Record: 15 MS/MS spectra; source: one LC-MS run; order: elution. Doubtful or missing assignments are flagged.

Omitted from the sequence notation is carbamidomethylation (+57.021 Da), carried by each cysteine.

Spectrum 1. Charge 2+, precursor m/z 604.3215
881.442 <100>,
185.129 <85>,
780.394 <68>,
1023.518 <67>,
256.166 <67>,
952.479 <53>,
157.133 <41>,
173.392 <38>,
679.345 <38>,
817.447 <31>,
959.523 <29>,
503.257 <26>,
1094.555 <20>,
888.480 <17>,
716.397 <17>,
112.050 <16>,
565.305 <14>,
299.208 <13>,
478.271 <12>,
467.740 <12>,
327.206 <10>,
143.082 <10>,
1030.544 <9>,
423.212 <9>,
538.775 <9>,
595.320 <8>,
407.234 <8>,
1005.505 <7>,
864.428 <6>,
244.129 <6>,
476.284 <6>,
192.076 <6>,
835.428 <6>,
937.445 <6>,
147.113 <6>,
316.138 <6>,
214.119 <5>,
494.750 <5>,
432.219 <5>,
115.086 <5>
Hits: {"LAAATTNSAM[+15.9949]IK": 0.99}
Monoisotopic mass: 1206.6278 Da | Precursor mass error: +0.5 ppm
What each peak is:
y1 +K: 147.113
y3 +M[+15.9949]I: 407.234
y4 +A: 478.271
y5 +S: 565.305
y6 +N: 679.345
y7 +T: 780.394
y8 +T: 881.442
y9 +A: 952.479
y10 +A: 1023.518
y11 +A: 1094.555
b2 +LA: 185.129
b3 +A: 256.166
b4 +A: 327.206
y7-CH4SO: 716.397
y8-CH4SO: 817.447
y8-H2O^2: 432.219
y9-CH4SO: 888.480
y9-H2O^2: 467.740
y10-CH4SO: 959.523
y10-H2O: 1005.505
y10-H2O^2: 503.257
y11-H2O^2: 538.775
a2: 157.133
a4: 299.208
parent-H2O^2: 595.320
int(AA-CO): 115.086
int(AA): 143.082
int(AAA): 214.119
int(AAT): 244.129

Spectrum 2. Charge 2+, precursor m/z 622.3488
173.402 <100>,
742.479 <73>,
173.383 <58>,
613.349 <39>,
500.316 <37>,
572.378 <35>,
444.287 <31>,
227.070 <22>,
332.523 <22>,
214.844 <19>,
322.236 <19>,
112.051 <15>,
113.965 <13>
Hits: {"EDSGIGIKPISK": 0.90}
Monoisotopic mass: 1242.6820 Da | Precursor mass error: +0.9 ppm
What each peak is:
y4: 444.287
y5 +K: 572.378
y7 +GI: 742.479
y10^2 +SGI: 500.316
b2-H2O: 227.070
parent-H2O^2: 613.349

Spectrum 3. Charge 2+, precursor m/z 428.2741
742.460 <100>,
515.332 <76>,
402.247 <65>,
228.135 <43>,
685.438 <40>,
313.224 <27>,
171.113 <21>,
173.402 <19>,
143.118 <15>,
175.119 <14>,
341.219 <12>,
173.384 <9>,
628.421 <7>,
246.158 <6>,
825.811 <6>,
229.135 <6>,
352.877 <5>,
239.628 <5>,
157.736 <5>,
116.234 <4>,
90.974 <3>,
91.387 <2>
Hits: {"LGGLLGVAR": 0.99}
Monoisotopic mass: 854.5338 Da | Precursor mass error: -0.2 ppm
What each peak is:
y1 +R: 175.119
y2 +A: 246.158
y4 +GV: 402.247
y5 +L: 515.332
y6 +L: 628.421
y7 +G: 685.438
y8 +G: 742.460
b2 +LG: 171.113
b3 +G: 228.135
b4 +L: 341.219
a2: 143.118
a4: 313.224

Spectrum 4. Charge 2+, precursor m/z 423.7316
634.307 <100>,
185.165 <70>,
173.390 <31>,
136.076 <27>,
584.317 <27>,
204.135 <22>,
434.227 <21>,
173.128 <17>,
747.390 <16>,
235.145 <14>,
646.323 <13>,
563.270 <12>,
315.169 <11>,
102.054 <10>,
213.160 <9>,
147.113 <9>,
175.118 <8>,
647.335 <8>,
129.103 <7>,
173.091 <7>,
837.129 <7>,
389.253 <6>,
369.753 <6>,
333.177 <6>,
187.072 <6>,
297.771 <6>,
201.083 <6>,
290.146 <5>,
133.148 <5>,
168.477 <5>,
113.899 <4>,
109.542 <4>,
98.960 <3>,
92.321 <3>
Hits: {"VIAETEGK": 0.99}
Monoisotopic mass: 845.4494 Da | Precursor mass error: -0.9 ppm
What each peak is:
y1 +K: 147.113
y2 +G: 204.135
y3 +E: 333.177
y4 +T: 434.227
y5 +E: 563.270
y6 +A: 634.307
y7 +I: 747.390
b2 +VI: 213.160
y1-H2O: 129.103
y3-H2O: 315.169
a2: 185.165
int(EG): 187.072
immonium E: 102.054

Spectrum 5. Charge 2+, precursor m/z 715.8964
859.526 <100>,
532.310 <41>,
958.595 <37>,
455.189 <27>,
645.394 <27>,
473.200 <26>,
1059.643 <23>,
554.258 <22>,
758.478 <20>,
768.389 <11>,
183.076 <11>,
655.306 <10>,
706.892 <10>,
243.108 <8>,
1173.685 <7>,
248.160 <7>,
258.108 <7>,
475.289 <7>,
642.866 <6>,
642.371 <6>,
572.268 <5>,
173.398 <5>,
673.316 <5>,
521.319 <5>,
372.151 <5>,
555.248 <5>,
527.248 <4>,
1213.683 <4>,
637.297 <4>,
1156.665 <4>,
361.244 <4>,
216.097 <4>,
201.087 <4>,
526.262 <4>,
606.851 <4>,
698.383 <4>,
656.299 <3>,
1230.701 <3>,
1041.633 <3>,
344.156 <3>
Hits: {"[+42.0106]-SAGNTVTLIGNLTK": 0.99}
Monoisotopic mass: 1429.7777 Da | Precursor mass error: +0.4 ppm
What each peak is:
y2 +TK: 248.160
y3 +L: 361.244
y4 +N: 475.289
y5 +G: 532.310
y6 +I: 645.394
y7 +L: 758.478
y8 +T: 859.526
y9 +V: 958.595
y10 +T: 1059.643
y11 +N: 1173.685
y12 +G: 1230.701
b2 +[+42.0106]-SA: 201.087
b3 +G: 258.108
b4 +N: 372.151
b5 +T: 473.200
b6 +V: 572.268
b7 +T: 673.316
y10-H2O: 1041.633
y10-H2O^2: 521.319
y11-NH3: 1156.665
y12-NH3: 1213.683
y12-H2O^2: 606.851
y13-H2O^2: 642.371
y13-NH3^2: 642.866
b2-H2O: 183.076
b5-H2O: 455.189
b6-H2O: 554.258
b7-H2O: 655.306
b8-H2O: 768.389
a4: 344.156
parent-H2O^2: 706.892
int(NT): 216.097
int(AGN): 243.108

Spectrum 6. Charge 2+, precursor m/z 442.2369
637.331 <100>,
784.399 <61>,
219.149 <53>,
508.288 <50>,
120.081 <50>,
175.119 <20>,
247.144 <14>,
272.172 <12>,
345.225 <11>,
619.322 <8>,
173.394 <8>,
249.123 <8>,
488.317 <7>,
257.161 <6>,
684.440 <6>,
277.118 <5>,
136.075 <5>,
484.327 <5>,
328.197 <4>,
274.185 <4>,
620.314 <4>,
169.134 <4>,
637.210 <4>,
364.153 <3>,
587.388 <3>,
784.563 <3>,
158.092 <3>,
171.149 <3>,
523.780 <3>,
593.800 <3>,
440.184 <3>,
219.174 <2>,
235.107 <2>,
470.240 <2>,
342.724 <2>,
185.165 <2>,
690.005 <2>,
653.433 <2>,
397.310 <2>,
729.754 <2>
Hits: {"VFEYAVR": 0.99}
Monoisotopic mass: 882.4600 Da | Precursor mass error: -0.8 ppm
What each peak is:
y1 +R: 175.119
y2 +V: 274.185
y3 +A: 345.225
y4 +Y: 508.288
y5 +E: 637.331
y6 +F: 784.399
b2 +VF: 247.144
y1-NH3: 158.092
y2-NH3: 257.161
y3-NH3: 328.197
y5-H2O: 619.322
a2: 219.149
int(YA): 235.107
int(FE-CO): 249.123
int(FE): 277.118
int(EYA): 364.153
int(FEY): 440.184
immonium F: 120.081
immonium Y: 136.075

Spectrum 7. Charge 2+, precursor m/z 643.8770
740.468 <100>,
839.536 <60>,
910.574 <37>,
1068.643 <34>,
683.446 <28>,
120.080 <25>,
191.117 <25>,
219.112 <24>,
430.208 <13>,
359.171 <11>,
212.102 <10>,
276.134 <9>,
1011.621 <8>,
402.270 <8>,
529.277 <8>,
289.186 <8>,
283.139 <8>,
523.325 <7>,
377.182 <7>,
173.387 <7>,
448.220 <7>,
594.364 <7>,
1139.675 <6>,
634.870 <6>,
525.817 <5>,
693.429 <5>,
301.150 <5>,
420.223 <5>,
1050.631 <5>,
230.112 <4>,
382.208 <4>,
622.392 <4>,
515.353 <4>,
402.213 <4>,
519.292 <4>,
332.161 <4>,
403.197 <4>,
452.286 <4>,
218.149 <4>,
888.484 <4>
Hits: {"FAGTAVGPALLAAK": 0.99}
Monoisotopic mass: 1285.7394 Da | Precursor mass error: +0.0 ppm
What each peak is:
y2 +AK: 218.149
y3 +A: 289.186
y4 +L: 402.270
y5 +L: 515.353
y7 +PA: 683.446
y8 +G: 740.468
y9 +V: 839.536
y10 +A: 910.574
y11 +T: 1011.621
y12 +G: 1068.643
y13 +A: 1139.675
b2 +FA: 219.112
b3 +G: 276.134
b4 +T: 377.182
b5 +A: 448.220
y12-H2O: 1050.631
y12-H2O^2: 525.817
b4-H2O: 359.171
b5-H2O: 430.208
b6-H2O: 529.277
a2: 191.117
a5: 420.223
parent-H2O^2: 634.870
int(AGT-H2O): 212.102
int(AGT): 230.112
int(AGTA): 301.150
immonium F: 120.080

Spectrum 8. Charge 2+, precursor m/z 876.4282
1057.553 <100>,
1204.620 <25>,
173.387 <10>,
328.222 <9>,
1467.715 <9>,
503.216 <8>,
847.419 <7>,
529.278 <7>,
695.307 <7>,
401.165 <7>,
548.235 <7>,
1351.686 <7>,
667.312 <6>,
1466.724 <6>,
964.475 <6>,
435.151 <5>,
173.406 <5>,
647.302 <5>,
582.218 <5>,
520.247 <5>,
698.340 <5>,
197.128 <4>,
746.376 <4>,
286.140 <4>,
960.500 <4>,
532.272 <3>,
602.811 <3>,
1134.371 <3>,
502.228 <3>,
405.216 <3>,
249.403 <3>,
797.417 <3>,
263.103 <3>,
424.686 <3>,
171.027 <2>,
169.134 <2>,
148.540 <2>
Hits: {"DGIDFFPLTVDVEER": 0.99}
Monoisotopic mass: 1750.8414 Da | Precursor mass error: +0.3 ppm
What each peak is:
y4: 532.272
y5 +D: 647.302
y6 +V: 746.376
y7 +T: 847.419
y8 +L: 960.500
y9 +P: 1057.553
y9^2: 529.278
y10 +F: 1204.620
y10^2: 602.811
y11 +F: 1351.686
y12 +D: 1466.724
b3 +DGI: 286.140
b4 +D: 401.165
b5 +F: 548.235
b6 +F: 695.307
a6: 667.312
int(DF): 263.103
y12 13C: 1467.715

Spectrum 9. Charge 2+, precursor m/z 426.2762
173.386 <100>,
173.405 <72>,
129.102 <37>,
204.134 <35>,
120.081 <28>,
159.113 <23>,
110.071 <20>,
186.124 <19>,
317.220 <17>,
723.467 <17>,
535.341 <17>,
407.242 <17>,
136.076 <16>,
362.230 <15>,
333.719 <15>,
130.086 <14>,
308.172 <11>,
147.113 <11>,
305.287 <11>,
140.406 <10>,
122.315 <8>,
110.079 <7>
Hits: {"KGHLVIGK": 0.99}
Monoisotopic mass: 850.5389 Da | Precursor mass error: -1.2 ppm
What each peak is:
y1 +K: 147.113
y2 +G: 204.134
y3 +I: 317.220
y6^2 +HLV: 333.719
y7^2 +G: 362.230
b2 +KG: 186.124
b5 +HLV: 535.341
y1-H2O: 129.102
y1-NH3: 130.086
int(GHL): 308.172
int(GHLV): 407.242
immonium H: 110.071

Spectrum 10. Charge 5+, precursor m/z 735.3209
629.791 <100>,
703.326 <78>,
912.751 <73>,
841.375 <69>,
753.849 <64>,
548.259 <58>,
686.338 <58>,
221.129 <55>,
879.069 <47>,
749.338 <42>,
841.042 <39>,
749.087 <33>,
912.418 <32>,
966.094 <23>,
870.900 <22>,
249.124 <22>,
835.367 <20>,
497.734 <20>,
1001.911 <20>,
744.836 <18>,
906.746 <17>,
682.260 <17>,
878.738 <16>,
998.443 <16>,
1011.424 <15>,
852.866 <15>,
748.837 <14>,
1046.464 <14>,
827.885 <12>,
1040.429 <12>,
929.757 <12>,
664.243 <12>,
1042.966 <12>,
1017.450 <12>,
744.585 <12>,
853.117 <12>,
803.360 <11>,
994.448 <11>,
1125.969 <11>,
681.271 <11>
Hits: {"TFCQSGPCTINNAHNTESFTFYTGNHPHNYR": 0.90}
Monoisotopic mass: 3671.5695 Da | Precursor mass error: -0.4 ppm
What each peak is:
y5: 686.338
y8^2 +GNH: 497.734
y9^2 +T: 548.259
y10^2 +Y: 629.791
y11^2 +F: 703.326
y12^2 +T: 753.849
y14^2 +SF: 870.900
y17^2 +NTE: 1042.966
y21^3: 841.042
y22^3 +I: 878.738
y23^3 +T: 912.418
b2 +TF: 249.124
b6: 681.271
b6-NH3: 664.243
b18-NH3^2: 1001.911
b20-NH3^2: 1125.969
a2: 221.129
y21^3 13C: 841.375
y22^3 13C: 879.069
y23^3 13C: 912.751

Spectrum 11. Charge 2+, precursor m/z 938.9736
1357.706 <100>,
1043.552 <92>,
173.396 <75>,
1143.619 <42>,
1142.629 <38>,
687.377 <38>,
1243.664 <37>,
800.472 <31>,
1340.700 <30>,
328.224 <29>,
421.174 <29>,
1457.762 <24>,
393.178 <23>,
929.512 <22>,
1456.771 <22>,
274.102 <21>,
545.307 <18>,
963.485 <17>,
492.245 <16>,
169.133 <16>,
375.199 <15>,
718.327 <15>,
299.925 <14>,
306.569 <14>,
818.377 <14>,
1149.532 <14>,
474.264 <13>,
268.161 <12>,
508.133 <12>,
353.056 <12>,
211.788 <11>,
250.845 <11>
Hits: {"SADFVNTVNEIAAAVAER": 0.99}
Monoisotopic mass: 1875.9327 Da | Precursor mass error: -0.0 ppm
What each peak is:
y3 +AER: 375.199
y4 +V: 474.264
y5 +A: 545.307
y7 +AA: 687.377
y8 +I: 800.472
y9 +E: 929.512
y10 +N: 1043.552
y11 +V: 1142.629
y12 +T: 1243.664
y13 +N: 1357.706
y14 +V: 1456.771
b3 +SAD: 274.102
b4 +F: 421.174
y13-NH3: 1340.700
a4: 393.178
y14 13C: 1457.762

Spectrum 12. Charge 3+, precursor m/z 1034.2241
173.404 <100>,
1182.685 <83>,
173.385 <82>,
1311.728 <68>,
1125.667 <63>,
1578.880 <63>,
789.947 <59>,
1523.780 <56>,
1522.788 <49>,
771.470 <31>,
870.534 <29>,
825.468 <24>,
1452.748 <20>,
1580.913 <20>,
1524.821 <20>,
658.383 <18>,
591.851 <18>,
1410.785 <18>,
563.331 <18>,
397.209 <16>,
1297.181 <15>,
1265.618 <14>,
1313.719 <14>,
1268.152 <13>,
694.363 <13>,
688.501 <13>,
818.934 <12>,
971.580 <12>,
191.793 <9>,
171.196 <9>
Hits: {"ILKEEGYIDGFSVAPAVEGPGTVLEIQLR": 0.90}
Monoisotopic mass: 3099.6492 Da | Precursor mass error: +0.4 ppm
What each peak is:
y5: 658.383
y6 +L: 771.470
y7 +V: 870.534
y8 +T: 971.580
y10 +PG: 1125.667
y10^2: 563.331
y11 +G: 1182.685
y11^2: 591.851
y12 +E: 1311.728
y13 +V: 1410.785
y15 +PA: 1578.880
y15^2: 789.947
y16^2 +A: 825.468
b11: 1265.618
b14 +SVA: 1522.788
int(PAVE): 397.209
b14 13C: 1523.780

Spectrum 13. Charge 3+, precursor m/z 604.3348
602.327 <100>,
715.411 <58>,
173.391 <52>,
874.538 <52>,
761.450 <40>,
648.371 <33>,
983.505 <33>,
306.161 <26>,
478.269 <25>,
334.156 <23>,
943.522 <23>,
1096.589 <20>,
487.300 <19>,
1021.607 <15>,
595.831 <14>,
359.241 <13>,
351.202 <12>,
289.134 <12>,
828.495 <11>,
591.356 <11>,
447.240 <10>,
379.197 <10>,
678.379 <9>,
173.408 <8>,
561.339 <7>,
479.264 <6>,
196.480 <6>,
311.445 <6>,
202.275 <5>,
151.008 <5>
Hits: {"EPGIVLSTADLIDQLAR": 0.90}
Monoisotopic mass: 1809.9836 Da | Precursor mass error: -0.6 ppm
What each peak is:
y3 +LAR: 359.241
y4 +Q: 487.300
y5 +D: 602.327
y6 +I: 715.411
y7 +L: 828.495
y8 +D: 943.522
b10: 983.505
b11 +L: 1096.589
b4-H2O: 379.197
b5-H2O: 478.269
b6-H2O: 591.356
b7-H2O: 678.379

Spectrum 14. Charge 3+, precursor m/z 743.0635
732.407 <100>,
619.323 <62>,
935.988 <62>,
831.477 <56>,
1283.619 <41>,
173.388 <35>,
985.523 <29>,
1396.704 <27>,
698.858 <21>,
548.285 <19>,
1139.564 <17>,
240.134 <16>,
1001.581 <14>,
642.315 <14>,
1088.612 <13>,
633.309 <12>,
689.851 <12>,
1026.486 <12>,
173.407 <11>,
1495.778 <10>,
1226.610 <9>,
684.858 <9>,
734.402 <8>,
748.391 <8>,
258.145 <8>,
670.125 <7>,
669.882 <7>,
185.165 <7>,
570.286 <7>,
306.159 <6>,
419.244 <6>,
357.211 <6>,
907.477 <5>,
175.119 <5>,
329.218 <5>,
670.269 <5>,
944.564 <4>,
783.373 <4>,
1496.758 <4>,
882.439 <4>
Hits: {"GSLVGERPDDLSGLVIAELMR": 0.99}
Monoisotopic mass: 2226.1678 Da | Precursor mass error: +0.4 ppm
What each peak is:
y1 +R: 175.119
y2 +M: 306.159
y3 +L: 419.244
y4 +E: 548.285
y5 +A: 619.323
y6 +I: 732.407
y7 +V: 831.477
y8 +L: 944.564
y9 +G: 1001.581
y10 +S: 1088.612
y16^2: 907.477
y17^2 +G: 935.988
y18^2 +V: 985.523
b3 +GSL: 258.145
b4 +V: 357.211
b10: 1026.486
b11 +L: 1139.564
b11^2: 570.286
b12 +S: 1226.610
b13 +G: 1283.619
b13^2: 642.315
b14 +L: 1396.704
b14^2: 698.858
b15 +V: 1495.778
b15^2: 748.391
b3-H2O: 240.134
b13-H2O^2: 633.309
b14-H2O^2: 689.851
a4: 329.218

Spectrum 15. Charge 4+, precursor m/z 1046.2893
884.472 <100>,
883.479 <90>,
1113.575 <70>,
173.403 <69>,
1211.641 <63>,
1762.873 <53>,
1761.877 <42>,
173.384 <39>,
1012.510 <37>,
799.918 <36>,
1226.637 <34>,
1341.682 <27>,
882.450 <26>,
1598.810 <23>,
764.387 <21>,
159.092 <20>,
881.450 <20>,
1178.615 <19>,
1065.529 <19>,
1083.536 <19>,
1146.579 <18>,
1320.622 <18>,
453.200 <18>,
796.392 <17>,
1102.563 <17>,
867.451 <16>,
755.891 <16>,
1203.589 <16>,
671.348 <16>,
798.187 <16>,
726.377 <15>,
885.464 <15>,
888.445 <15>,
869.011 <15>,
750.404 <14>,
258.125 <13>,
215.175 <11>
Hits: {"FNLTPVAHNLYAWAYPGAAGILADSETLLTQPNNQAAIR": 0.60}
What each peak is:
y8: 883.479
b12: 1341.682
b12^2: 671.348
b13^2 +W: 764.387
b14 +A: 1598.810
b14^2: 799.918
b15 +Y: 1761.877
b15^2: 881.450
b7-NH3: 726.377
b13-NH3^2: 755.891
immonium W: 159.092
b15 13C: 1762.873

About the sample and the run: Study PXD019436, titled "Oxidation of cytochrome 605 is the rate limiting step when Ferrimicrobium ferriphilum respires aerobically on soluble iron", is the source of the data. Sample origin: Ferrimicrobium acidiphilum DSM 19497. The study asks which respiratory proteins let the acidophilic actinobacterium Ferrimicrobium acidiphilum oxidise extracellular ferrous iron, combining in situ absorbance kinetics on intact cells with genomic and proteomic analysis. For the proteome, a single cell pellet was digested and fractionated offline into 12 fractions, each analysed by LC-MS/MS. The sample: run type: fraction series; strain: DSM 19497; material: cells; fraction: basic reverse phase fraction 01. Proteins were digested with trypsin. Recorded with HCD fragmentation (instrument: Orbitrap Fusion).